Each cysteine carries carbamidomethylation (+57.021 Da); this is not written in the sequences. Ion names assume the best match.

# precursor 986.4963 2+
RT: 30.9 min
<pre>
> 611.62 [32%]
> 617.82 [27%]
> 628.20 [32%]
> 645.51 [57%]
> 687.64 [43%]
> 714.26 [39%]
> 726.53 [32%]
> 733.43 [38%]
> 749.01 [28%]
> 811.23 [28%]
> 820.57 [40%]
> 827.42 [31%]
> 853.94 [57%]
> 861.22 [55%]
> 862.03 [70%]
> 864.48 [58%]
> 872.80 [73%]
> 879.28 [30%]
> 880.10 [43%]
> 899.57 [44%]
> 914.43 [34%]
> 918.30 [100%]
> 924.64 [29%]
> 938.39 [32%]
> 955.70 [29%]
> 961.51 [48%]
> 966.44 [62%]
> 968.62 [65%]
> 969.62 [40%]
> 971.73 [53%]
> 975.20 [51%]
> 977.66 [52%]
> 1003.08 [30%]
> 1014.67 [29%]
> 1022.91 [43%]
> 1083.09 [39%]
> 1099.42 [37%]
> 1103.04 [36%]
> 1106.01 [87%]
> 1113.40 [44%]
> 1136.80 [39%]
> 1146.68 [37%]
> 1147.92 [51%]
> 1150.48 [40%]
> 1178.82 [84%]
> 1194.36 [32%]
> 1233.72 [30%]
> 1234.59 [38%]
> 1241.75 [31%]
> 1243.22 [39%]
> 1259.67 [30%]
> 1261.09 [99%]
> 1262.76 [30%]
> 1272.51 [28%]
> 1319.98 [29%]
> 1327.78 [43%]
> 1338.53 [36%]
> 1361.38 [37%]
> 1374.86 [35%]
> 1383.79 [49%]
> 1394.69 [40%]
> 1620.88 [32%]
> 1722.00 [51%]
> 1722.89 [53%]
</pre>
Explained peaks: 645.51: y5; 811.23: y14 2+; 918.30: y16 2+; 977.66: parent-H2O 2+; 1014.67: b9; 1146.68: y10; 1259.67: y11; 1327.78: b12; 1374.86: y12; 1620.88: y14; 1722.00: y15; 1722.89: y15 iso1
Interpretation: HITMDDLSTALEENRVK (firm, 99%)
Mods: none; Formula: C82H138N24O30S; Calculated monoisotopic mass: 1970.9731 Da; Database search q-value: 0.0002; Protein match: Branched-chain-amino-acid aminotransferase, cytosolic (Bcat1, P54690); Protein's organism: Rattus norvegicus; Precursor neutral mass: 1970.978 Da; Residues whose order the peaks leave open: M4-D5, S8-T9, A10-E12, E13-K17

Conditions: Origin (species): Rattus norvegicus. Conditions of this sample: strain: Brown Norway; material: retina. The enzyme used for digestion was trypsin. The instrument used was LTQ Orbitrap Velos. Low-resolution MS/MS; allow 0.5 m/z on fragment masses.